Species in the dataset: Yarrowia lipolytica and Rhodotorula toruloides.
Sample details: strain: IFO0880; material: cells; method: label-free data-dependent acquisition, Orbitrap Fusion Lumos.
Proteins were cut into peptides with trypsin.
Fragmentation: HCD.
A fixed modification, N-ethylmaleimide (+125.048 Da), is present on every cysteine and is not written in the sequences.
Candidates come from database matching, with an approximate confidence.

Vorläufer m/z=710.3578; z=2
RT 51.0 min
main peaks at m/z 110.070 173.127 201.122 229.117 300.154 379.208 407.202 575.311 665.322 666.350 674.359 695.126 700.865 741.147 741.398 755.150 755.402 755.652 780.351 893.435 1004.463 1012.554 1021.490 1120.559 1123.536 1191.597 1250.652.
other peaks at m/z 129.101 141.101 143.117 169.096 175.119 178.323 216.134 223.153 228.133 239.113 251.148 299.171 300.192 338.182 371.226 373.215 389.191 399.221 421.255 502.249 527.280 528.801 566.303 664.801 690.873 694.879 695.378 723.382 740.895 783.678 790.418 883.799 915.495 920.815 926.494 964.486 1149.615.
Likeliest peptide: VEAVQIDPTEYR
Chance of being right: 99%
PTMs: none; Elemental formula: C62H98N16O22; Theoretical neutral mass: 1418.7042 Da; Precursor mass error: -2.2 ppm; Intensity explained: 42%; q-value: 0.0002; Measured neutral mass: 1418.701 Da; Order taken from the database: V1-E2, P8-E10
Assigned peaks:
ion	m/z
y_1	175.119
a_2	201.122
int. VQ	228.133
b_2	229.117
int. AVQ	299.171
b_3	300.154
y_2	338.182
a_4	371.226
b_4	399.221
y_8-H2O++	502.249
b_5	527.280
y_5	665.322
y_6	780.351
y_7	893.435
y_8-NH3	1004.463
y_8	1021.490
y_9	1120.559
y_10	1191.597
Another precursor seems to contribute: APTHPELLWAQR (2+, m/z 709.88): b_2 169.096, b_4 407.202, y_8 1012.554, y_9 1149.615, y_10 1250.652